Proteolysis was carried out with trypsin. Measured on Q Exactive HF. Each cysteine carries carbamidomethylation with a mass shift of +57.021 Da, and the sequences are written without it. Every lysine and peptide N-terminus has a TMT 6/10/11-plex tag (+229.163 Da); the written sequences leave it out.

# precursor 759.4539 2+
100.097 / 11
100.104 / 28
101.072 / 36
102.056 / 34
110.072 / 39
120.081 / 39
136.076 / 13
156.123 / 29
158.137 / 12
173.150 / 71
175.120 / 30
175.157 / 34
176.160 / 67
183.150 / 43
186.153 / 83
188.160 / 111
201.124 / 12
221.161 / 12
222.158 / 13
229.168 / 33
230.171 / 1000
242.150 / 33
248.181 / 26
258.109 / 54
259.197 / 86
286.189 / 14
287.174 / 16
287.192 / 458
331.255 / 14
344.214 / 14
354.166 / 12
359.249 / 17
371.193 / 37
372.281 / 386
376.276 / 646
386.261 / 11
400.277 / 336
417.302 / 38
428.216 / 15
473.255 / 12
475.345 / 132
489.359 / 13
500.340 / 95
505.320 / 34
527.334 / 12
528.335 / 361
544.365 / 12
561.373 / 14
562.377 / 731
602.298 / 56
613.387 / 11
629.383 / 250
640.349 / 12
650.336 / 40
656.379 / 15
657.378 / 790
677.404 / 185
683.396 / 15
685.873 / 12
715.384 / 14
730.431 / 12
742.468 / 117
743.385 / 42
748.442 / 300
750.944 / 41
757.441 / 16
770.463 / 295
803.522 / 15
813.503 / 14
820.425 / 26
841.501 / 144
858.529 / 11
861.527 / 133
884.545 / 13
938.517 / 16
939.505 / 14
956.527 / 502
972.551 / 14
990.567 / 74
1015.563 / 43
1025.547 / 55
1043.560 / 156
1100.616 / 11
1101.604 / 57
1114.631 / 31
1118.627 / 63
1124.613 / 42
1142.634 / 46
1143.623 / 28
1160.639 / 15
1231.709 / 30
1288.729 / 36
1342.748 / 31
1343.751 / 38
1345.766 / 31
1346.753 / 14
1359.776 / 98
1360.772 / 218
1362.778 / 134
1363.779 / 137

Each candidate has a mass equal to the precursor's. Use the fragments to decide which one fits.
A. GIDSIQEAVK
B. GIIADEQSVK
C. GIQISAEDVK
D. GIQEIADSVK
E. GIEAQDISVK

D, i.e. GIQEIADSVK. Matched fragment ions of the b and y series: 8 for A, 10 for B, 10 for C, 18 for D and 10 for E.

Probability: 0.99
Fragment matches:
ion	m/z
y1	376.276
y2	475.345
y3	562.377
y4	677.404
y5	748.442
y6	861.527
y7	990.567
y8	1118.627
y9	1231.709
b1	287.192
b2	400.277
b3	528.335
b4	657.378
b5	770.463
b6	841.501
b7	956.527
b8	1043.560
b9	1142.634
y1-NH3	359.249
y3-H2O	544.365
y5-H2O	730.431
y7-H2O	972.551
y8-H2O	1100.616
y8-NH3	1101.604
b4-NH3	640.349
b7-H2O	938.517
b7-NH3	939.505
b8-H2O	1025.547
b9-H2O	1124.613
a1	259.197
a2	372.281
a3	500.340
a4	629.383
a5	742.468
a6	813.503
a8	1015.563
a9	1114.631
p-NH3++	750.944
internal-IQ	242.150
internal-QE	258.109
internal-IQE	371.193
imm. Q	101.072
imm. E	102.056
intact tag	230.171